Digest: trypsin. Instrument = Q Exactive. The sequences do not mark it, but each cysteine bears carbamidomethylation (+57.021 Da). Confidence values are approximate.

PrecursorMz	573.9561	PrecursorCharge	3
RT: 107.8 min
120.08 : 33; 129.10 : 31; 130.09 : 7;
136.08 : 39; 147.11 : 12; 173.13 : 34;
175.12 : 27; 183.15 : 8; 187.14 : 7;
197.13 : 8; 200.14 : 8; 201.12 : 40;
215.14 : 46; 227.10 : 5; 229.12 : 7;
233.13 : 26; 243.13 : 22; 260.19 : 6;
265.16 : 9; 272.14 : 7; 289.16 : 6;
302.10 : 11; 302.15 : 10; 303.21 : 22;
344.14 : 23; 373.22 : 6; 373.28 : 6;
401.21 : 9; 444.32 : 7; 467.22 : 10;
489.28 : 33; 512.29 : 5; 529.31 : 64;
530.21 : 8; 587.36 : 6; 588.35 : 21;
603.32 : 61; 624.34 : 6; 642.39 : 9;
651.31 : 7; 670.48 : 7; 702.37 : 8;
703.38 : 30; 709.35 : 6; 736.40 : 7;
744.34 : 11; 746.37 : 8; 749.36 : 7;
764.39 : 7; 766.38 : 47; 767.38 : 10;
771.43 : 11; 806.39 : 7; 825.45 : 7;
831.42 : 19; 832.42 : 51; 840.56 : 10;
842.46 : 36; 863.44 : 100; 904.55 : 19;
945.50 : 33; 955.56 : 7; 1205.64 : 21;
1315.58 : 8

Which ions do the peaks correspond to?
863.44 y_7
603.32 y_5
766.38 y_6
215.14 b_2
136.08 immonium Y
489.28 y_4
175.12 y_1
344.14 int(DDL)
744.34 b_7
302.10 int(ADD)
197.13 b_2-18
749.36 y_6-17
187.14 a_2
272.14 y_2-17
289.16 y_2

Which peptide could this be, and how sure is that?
{"LTADDLDLPYNSLNR": "high, 99%"}

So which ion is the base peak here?
At m/z 863.44: y_7, corresponding to the last 7 residues (PYNSLNR), charge 1+.

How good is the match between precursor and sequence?
Since the calculated m/z is 573.9565, the error works out to -0.6 ppm.

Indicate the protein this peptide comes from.
Uncharacterized protein (MEDL_60639, A0A8S3UTK3), residues 201 to 215.